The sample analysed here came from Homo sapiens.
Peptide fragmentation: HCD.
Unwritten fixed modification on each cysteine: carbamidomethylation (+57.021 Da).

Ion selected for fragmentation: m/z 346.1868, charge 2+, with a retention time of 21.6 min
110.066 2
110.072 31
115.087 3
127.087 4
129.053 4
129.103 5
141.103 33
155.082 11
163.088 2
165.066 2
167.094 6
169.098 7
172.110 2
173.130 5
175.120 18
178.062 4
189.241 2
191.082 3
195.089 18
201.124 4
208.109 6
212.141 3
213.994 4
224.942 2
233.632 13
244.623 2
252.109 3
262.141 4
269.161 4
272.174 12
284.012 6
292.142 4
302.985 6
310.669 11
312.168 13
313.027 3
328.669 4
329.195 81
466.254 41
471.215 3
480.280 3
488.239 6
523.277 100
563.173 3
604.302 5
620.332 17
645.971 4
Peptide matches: {"APGHGPR": 0.99}
Mass error: +4.2 ppm; Intensity explained: 82%; Bonds covered: 6 of 6; Protein: Transmembrane protein 160 (TMEM160, Q9NX00); Residues: 38-44; Species: Homo sapiens; Residues the ladder does not order: none
Labelled peaks: 110.072 -> immonium H; 127.087 -> internal PG-CO; 141.103 -> a2; 155.082 -> internal PG; 167.094 -> internal GH-CO; 169.098 -> b2; 175.120 -> y1; 195.089 -> internal GH; 208.109 -> b3-H2O; 233.632 -> y4++; 252.109 -> internal GHG; 262.141 -> y5++; 272.174 -> y2; 292.142 -> internal PGH; 310.669 -> y6++; 312.168 -> y3-NH3; 329.195 -> y3; 466.254 -> y4; 523.277 -> y5; 620.332 -> y6